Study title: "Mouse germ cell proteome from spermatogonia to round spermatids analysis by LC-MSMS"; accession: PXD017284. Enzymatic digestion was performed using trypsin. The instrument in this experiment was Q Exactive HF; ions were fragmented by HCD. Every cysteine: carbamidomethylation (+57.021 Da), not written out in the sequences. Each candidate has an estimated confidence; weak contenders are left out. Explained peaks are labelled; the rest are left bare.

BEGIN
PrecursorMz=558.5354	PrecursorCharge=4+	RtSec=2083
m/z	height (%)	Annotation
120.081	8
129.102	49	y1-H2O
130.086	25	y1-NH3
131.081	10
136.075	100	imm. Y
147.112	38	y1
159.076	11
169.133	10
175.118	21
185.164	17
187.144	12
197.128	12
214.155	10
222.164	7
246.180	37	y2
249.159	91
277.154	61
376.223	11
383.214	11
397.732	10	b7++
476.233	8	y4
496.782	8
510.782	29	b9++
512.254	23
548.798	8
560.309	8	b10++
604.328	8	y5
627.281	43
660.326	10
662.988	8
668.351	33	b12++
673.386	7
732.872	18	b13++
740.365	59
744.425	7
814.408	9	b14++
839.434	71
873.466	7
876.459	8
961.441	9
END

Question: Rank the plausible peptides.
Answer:
  RSPSRPLPEVTDEYKN(+0.98)DVK (prob. 95%)